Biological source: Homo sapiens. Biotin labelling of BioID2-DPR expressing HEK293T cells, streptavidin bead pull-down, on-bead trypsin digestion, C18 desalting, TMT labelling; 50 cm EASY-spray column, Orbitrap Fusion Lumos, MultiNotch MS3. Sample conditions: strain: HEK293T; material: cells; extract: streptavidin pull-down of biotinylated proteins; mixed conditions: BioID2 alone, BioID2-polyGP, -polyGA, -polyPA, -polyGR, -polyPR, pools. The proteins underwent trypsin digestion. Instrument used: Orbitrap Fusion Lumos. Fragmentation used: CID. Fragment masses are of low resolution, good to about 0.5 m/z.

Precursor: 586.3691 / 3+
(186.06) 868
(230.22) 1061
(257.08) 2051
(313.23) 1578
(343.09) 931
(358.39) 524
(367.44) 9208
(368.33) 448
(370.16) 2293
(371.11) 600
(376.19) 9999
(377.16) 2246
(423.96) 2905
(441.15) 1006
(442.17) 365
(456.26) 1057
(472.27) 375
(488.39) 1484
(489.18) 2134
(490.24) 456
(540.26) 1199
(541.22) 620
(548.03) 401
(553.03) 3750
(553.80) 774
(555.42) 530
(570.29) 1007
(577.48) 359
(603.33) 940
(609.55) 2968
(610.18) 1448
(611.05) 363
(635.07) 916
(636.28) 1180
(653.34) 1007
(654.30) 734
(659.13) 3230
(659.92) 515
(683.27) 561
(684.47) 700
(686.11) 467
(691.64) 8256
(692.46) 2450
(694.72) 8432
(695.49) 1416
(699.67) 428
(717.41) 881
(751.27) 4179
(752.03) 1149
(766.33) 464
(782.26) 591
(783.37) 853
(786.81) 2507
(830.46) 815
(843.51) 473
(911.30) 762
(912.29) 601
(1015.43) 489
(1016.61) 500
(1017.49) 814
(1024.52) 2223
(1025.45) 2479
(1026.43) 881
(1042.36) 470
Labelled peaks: 376.19 (y1 +K[+229.1629]), 367.44 (y2^2 +K[+229.1629]), 423.96 (y3^2 +L), 488.39 (y4^2 +E), 553.03 (y5^2 +E), 609.55 (y6^2 +L), 659.13 (y7^2 +V), 694.72 (y8^2 +A), 751.27 (y9^2 +I), 786.81 (y10^2 +A), 186.06 (b2 +NA), 257.08 (b3 +A), 370.16 (b4 +I), 441.15 (b5 +A), 540.26 (b6 +V), 653.34 (b7 +L), 782.26 (b8 +E), 911.30 (b9 +E), 456.26 (b9^2), 1024.52 (b10 +L), 691.64 (b11^2 +K[+229.1629]), 371.11 (b4 13C), 377.16 (y1 13C), 442.17 (b5 13C)
Best hit: NAAIAVLEELK[+229.1629]K[+229.1629]
Chance of being right: 99%
PTMs: a TMT 6/10/11-plex tag on K11 and a TMT 6/10/11-plex tag on K12; Molecular formula: C74[13C]8H143N17[15N]2O22; Share of listed intensity explained: 68%; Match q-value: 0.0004; Source protein: Double-stranded RNA-binding protein Staufen homolog 1 (STAU1, O95793); Residues: 240-251; Protein's organism: Homo sapiens; Neutral mass: 1756.085 Da; Residues the ladder does not order: N1-A2